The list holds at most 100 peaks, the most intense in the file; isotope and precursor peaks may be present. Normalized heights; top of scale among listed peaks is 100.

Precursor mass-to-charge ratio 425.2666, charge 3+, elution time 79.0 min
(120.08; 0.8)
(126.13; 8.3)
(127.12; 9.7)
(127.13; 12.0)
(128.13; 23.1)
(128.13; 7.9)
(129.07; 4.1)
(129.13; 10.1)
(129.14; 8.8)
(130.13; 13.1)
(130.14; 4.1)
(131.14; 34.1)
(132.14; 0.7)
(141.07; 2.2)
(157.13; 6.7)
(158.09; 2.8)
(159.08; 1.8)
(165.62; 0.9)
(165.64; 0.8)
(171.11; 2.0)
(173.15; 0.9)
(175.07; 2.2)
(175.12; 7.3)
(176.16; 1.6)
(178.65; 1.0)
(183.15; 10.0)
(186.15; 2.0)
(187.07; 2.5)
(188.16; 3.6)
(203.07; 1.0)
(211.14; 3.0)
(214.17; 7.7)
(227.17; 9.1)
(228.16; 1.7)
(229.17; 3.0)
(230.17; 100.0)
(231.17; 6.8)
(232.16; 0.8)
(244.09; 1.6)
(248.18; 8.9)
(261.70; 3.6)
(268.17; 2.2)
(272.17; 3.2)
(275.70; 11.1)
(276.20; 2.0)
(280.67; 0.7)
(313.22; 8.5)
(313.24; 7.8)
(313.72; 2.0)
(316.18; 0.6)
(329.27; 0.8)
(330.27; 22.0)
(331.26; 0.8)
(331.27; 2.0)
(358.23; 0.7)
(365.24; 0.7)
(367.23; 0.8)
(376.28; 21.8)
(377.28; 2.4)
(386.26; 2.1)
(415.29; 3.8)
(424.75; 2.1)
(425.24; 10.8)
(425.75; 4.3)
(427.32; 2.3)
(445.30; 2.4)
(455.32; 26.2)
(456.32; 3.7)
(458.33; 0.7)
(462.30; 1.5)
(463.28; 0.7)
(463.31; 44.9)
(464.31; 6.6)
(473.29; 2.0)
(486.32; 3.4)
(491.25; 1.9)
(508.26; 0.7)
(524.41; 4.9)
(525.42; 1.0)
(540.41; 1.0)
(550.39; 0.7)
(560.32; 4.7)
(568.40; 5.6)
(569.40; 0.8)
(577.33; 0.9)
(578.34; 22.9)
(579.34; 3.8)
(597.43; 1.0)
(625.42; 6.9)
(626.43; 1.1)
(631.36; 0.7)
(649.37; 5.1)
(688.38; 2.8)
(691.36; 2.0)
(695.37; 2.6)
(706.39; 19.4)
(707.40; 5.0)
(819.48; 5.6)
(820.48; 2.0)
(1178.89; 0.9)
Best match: K[+229.1629]PIGADSK[+229.1629] (0.90); else [+229.1629]-KPIGADSK[+229.1629] (0.05)
The doubt is over which residue is modified.
Calculated monoisotopic mass: 1272.7807 Da | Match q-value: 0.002 | Species: Homo sapiens | Observed mass: 1272.778 Da | Order taken from the database: K1-P2
Ion assignments under the best match: y1 (376.28), y2 (463.31), y2++ (232.16), y3 (578.34), y4 (649.37), y5 (706.39), y6 (819.48), b2 (455.32), b2++ (228.16), b3 (568.40), b4 (625.42), b4++ (313.22), y2-H2O (445.30), y3-H2O (560.32), y3-H2O++ (280.67), y4-H2O (631.36), y4-H2O++ (316.18), y5-H2O (688.38), b3-H2O (550.39), b3-H2O++ (275.70), a1 (330.27), a2 (427.32), a3 (540.41), a4 (597.43), internal-GA (129.07), internal-AD-CO (159.08), internal-IG (171.11), internal-DS-CO (175.07), internal-PI-CO (183.15), internal-AD (187.07), internal-DS (203.07), internal-PI (211.14), internal-GAD (244.09), internal-PIG (268.17), intact tag (230.17), reporter (126.13), reporter (127.12), reporter (127.13), reporter (128.13), reporter (128.13), reporter (129.13), reporter (129.14), reporter (130.13), reporter (130.14), reporter (131.14), reporter 13C (132.14), intact tag 13C (231.17), b3-H2O++ 13C (276.20), b4++ 13C (313.72), a1 13C (331.27), y1 13C (377.28), b2 13C (456.32), y2 13C (464.31), b3 13C (569.40), y3 13C (579.34), b4 13C (626.43), y5 13C (707.40), y6 13C (820.48)

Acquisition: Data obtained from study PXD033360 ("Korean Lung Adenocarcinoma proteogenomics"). Taxon: Homo sapiens. Sample details: material: lung tissue; clinical group: never-smoker lung adenocarcinoma without EGFR or ALK alteration; extract: tryptic peptides, high-pH reversed-phase fraction, global proteome; fraction: 16. The proteins underwent trypsin digestion. Instrument: Q Exactive; fragmentation: HCD.